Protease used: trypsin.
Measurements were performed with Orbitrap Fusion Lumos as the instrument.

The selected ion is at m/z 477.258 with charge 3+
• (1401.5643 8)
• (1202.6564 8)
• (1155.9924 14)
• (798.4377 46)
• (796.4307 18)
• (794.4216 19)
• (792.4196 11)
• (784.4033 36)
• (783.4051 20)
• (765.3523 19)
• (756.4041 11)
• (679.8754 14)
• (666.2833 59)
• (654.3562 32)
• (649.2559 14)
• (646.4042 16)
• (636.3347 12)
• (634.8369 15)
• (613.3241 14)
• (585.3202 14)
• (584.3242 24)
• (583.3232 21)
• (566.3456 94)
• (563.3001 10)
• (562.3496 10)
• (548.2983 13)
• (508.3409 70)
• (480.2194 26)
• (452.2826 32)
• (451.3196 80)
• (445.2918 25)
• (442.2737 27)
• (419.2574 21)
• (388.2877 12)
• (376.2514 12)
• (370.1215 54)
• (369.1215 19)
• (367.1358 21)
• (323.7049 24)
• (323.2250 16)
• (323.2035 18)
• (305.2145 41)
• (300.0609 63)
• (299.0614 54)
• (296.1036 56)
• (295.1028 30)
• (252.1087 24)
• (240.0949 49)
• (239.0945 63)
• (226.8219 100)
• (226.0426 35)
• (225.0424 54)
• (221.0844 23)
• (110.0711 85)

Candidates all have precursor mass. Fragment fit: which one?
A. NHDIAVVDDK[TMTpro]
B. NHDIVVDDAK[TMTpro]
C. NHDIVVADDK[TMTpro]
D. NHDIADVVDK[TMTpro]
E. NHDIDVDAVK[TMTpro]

The answer is D. b and y ions with a match: 5 for A, 4 for B, 5 for C, 7 for D and 4 for E.

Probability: 0.99
Fragment annotation: Imm-H at 110.0711 | b2 at 252.1087 | cleaved tag at 305.2145 | b3 at 367.1358 | y1 at 451.3196 | b4 at 480.2194 | y2 at 566.3456 | b6-NH3 at 649.2559 | b6 at 666.2833 | b7 at 765.3523